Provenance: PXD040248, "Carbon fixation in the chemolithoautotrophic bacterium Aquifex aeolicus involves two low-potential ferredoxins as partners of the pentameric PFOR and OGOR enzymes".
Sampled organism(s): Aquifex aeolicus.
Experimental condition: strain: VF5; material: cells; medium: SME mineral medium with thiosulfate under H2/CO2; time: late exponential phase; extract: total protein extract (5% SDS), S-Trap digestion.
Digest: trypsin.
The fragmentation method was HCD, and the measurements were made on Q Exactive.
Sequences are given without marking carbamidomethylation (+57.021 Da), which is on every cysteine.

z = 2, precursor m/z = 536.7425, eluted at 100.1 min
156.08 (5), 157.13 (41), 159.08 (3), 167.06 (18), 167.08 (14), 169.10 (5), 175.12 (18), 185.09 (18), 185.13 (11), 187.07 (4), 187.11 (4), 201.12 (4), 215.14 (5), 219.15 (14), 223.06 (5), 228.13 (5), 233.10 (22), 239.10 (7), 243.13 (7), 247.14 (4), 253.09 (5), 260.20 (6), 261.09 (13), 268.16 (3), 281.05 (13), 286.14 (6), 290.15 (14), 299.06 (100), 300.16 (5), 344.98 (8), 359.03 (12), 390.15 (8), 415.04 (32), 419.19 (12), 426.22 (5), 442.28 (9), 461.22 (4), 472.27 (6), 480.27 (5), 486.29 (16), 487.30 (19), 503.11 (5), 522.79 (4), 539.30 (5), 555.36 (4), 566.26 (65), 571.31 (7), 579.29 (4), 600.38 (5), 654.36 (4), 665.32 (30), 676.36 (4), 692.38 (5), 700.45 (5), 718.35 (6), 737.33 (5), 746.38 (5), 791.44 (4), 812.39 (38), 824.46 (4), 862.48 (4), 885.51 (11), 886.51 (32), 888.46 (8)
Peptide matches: {"EMFVFEDR": "99%"}
Monoisotopic mass: 1071.4695 Da
Precursor error: +0.9 ppm
Matched intensity: 28%
Bond coverage: 6 of 7
Protein: Histidine--tRNA ligase (hisS, O66522)
Residues: 64-71
Peak assignments:
566.26  y4
812.39  y6
665.32  y5
233.10  a2
175.12  y1
290.15  y2
261.09  b2
419.19  y3
390.15  b3-H2O